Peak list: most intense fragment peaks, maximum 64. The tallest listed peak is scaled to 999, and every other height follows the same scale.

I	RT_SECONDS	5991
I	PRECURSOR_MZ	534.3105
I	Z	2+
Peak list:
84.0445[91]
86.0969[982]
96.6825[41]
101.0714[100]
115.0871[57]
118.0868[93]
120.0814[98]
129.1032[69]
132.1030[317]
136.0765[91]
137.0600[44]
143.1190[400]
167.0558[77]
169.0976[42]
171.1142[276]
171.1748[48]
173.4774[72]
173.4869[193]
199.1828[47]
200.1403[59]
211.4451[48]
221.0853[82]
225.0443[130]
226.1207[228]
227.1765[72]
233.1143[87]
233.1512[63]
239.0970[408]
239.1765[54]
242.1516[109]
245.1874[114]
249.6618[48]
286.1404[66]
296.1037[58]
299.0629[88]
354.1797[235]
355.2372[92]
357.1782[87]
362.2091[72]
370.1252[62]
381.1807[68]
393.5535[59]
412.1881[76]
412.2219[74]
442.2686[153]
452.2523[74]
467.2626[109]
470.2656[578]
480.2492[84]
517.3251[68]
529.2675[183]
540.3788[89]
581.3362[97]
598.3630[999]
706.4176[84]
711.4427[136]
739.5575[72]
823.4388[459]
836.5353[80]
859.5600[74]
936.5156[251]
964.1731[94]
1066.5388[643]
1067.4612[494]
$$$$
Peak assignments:
132.1030  y1 +L
245.1874  y2 +L
598.3630  y5 +PQQ
711.4427  y6 +L
171.1142  b2 +GL
242.1516  b3 +A
357.1782  b4 +D
470.2656  b5 +L
823.4388  b8 +PQQ
936.5156  b9 +L
227.1765  y2-H2O
355.2372  y3-H2O
581.3362  y5-NH3
452.2523  b5-H2O
143.1190  a2
442.2686  a5
226.1207  int PQ
354.1797  int PQQ
467.2626  int LPQQ
84.0445  Q-NH3 immonium
86.0969  L/I immonium
101.0714  Q immonium
Top hit: GLADLPQQLL [firm]
PTMs: none
Chemical formula: C48H82N12O15
Calculated mass: 1066.6023 Da
Precursor error: +3.9 ppm
Backbone bonds with an ion: 6 of 9
From protein: Glutamate-rich WD repeat-containing protein 1 (GRWD1, Q9BQ67)
Position in protein: 399-408
Taxon: Homo sapiens
Observed mass: 1066.606 Da
Order taken from the database: G1-L2, P6-Q8

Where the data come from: The sample was sourced from Homo sapiens. Sample details: run type: fraction series; strain: SK-N-MC expressing HLA-A*02:01; material: cells; health: Ewing sarcoma; treatment: untreated; extract: HLA class I peptides (bb7.2 immunoprecipitation); fraction: 1. Protease digestion: not performed. Spectra were acquired on Orbitrap Fusion.